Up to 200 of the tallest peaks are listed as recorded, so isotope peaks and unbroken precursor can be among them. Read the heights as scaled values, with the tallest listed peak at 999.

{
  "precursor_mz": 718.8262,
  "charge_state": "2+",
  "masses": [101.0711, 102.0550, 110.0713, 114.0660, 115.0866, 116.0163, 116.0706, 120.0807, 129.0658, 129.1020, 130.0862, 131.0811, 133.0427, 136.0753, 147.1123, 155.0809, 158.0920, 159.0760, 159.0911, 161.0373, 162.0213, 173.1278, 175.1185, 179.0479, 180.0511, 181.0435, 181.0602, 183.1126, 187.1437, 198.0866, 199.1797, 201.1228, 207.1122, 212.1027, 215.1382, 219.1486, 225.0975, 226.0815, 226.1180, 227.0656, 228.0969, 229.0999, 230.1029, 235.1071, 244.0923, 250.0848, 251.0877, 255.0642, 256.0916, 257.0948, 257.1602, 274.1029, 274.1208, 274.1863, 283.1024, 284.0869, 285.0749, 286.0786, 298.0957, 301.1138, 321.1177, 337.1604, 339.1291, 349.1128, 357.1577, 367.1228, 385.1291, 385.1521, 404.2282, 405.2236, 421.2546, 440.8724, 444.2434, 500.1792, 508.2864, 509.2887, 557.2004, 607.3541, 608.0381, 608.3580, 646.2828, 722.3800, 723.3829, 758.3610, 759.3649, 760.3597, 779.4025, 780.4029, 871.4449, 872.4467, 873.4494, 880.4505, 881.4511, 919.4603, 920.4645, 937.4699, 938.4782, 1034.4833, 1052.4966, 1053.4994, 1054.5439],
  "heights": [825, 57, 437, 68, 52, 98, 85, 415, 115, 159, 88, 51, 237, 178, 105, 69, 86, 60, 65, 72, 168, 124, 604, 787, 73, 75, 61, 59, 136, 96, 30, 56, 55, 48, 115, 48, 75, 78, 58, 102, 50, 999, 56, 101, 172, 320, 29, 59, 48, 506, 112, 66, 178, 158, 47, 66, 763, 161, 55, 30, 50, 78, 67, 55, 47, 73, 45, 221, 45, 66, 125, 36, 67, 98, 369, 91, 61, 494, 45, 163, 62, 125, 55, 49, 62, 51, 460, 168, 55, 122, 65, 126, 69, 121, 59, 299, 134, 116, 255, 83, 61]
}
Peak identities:
y1: 175.12
y2: 274.19
y3: 421.25
y4: 508.29
y5: 607.35
y6: 722.38
y7: 779.40
y8: 880.45
y9: 937.47
y10: 1052.50
b2: 274.12
b3: 385.15
b4: 500.18
b5: 557.20
y1-NH3: 158.09
y2-NH3: 257.16
y3-NH3: 404.23
y9-H2O: 919.46
y10-H2O: 1034.48
a1: 133.04
a3: 357.16
int DGT-H2O: 256.09
int DGT: 274.10
int Q[-17.0265]DG: 284.09
F immonium: 120.08
y4 M+1: 509.29
y5 M+1: 608.36
y6 M+1: 723.38
y7 M+1: 780.40
y8 M+1: 881.45
y9-H2O M+1: 920.46
y9 M+1: 938.48
y10 M+1: 1053.50
Call: C[+57.0215]LQ[-17.0265]DGTGDVSFVR (moderate, 75%); or anything else (very low, 25%)

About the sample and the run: Sample origin: Rattus norvegicus. Protease: trypsin.